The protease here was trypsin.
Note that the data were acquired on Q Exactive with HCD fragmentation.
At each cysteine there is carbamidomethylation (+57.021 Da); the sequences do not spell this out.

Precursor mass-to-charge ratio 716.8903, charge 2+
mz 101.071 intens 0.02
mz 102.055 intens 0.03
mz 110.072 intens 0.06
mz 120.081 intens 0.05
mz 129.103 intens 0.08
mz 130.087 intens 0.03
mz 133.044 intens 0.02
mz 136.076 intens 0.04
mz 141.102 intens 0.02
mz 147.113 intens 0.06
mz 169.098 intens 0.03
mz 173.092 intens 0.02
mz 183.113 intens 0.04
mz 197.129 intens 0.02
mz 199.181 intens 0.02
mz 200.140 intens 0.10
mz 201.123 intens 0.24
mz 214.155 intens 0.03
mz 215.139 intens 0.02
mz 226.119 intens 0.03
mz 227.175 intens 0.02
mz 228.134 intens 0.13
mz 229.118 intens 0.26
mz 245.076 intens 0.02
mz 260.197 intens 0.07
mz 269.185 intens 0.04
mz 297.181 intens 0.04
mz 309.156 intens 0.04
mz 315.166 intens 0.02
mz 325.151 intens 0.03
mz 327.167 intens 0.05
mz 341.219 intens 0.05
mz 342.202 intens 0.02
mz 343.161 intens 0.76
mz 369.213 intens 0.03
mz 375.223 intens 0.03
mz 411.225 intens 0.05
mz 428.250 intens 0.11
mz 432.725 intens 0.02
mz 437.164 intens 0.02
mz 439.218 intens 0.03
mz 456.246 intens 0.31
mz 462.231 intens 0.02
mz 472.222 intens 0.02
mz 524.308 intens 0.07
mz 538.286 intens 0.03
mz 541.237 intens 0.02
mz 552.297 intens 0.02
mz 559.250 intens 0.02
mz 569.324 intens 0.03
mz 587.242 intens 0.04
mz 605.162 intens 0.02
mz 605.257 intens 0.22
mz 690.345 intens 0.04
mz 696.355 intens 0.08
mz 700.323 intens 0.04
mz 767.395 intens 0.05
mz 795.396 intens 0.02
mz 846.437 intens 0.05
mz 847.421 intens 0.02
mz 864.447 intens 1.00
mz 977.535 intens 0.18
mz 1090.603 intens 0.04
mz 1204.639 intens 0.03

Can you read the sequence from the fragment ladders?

For the precursor at m/z 716.8903 in charge state 2+, the neutral mass is 1431.766 Da.

y ions, from the C-terminus, starting at water plus a proton (19.018):
y1 147.113: +128.095 = K
y2 260.197: +113.084 = L/I
y3 375.223: +115.026 = D
y4 538.286: +163.063 = Y
y6 696.355: +158.069 = tentatively A + S, or G + T, order unknown
y7 767.395: +71.040 = A
y8 864.447: +97.052 = P
y9 977.535: +113.088 = L/I
y10 1090.603: +113.068 = L/I
Remaining mass between the last y ion and MH+: 342.17 = tentatively R + W, order unknown

b ladder, starting at 1.007 for a proton, read from the N-terminus:
b2 229.118: +228.111 = tentatively D + L/I, or E + V, or M + P, order unknown
b3 343.161: +114.043 = N
b4 456.246: +113.085 = L/I
b5 569.324: +113.078 = L/I

Result: [228.111 Da]NLLPA[158.069 Da]YDLK, incomplete where a mass is shown. L = Leu or Ile.

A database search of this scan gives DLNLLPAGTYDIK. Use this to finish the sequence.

228.111 = DL (calculated 228.111)
158.069 = GT (calculated 158.069)
The whole peptide comes to 1431.761 Da, against 1431.766 measured.

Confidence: firm, 99%
Fragment matches: 129.10 y1-H2O+ | 130.09 y1-NH3+ | 136.08 imm(Y) | 141.10 PA-CO internal | 147.11 y1+ | 169.10 PA internal | 199.18 LL-CO internal | 200.14 LN-CO internal | 201.12 a2+ | 226.12 PAG internal | 227.18 LL internal | 228.13 LN internal | 229.12 b2+ | 260.20 y2+ | 315.17 a3+ | 325.15 b3-H2O+ | 327.17 PAGT internal | 341.22 LNL internal | 343.16 b3+ | 375.22 y3+ | 428.25 a4+ | 432.73 y8++ | 437.16 GTYD internal | 439.22 b4-NH3+ | 456.25 b4+ | 538.29 y4+ | 552.30 b5-NH3+ | 569.32 b5+ | 605.26 PAGTYD internal | 696.36 y6+ | 767.40 y7+ | 846.44 y8-H2O+ | 847.42 y8-NH3+ | 864.45 y8+ | 977.54 y9+ | 1090.60 y10+